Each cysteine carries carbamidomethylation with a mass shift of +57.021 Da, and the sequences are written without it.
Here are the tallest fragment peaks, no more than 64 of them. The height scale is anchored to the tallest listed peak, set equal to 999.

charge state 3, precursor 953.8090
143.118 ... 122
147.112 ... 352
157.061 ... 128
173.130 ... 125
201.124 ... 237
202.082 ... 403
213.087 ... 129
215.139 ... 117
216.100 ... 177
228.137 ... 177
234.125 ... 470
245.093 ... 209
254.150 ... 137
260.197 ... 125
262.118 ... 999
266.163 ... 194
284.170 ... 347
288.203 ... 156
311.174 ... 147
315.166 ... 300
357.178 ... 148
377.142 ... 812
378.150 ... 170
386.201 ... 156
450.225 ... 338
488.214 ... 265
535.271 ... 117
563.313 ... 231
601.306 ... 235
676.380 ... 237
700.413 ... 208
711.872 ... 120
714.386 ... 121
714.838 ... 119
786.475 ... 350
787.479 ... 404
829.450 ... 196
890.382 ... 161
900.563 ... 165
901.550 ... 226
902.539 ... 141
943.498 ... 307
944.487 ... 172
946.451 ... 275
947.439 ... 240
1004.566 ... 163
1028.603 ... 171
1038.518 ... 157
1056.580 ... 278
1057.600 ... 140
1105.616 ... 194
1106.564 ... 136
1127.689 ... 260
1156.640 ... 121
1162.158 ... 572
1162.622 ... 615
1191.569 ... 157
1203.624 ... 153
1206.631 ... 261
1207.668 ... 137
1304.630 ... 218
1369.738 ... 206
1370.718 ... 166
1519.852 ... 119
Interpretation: ISQACELHVAGFDFEVLNEGFLVHK 90%
Modifications: only the fixed ones
Share of listed intensity explained: 18%
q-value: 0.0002
Source protein: Beta-1,4-glucuronyltransferase 1 (B4GAT1, O43505)
Species: Homo sapiens
Neutral mass: 2858.405 Da
Order not fixed by the main ion series: I1-S2, Q3-V9, A10-D13, F14-V16, G20-V23
Annotation:
147.112	y1
173.130	a2
201.124	b2
266.163	y2-18
284.170	y2
311.174	b3-18
700.413	y6
714.838	b13^2+
829.450	y7
943.498	y8
1038.518	b9
1056.580	y9
Probable second peptide in the scan: ELNMIIMLPDETTDLR, 2+, precursor 952.48. Ions: y2 288.203, b3 357.178, b4 488.214, b6 714.386, y8 946.451

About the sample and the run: The biological material was derived from Homo sapiens. Recorded for this sample: material: seminal plasma; clinical group: healthy normozoospermic fertile. The proteins had been digested by trypsin. Measured on Q Exactive HF.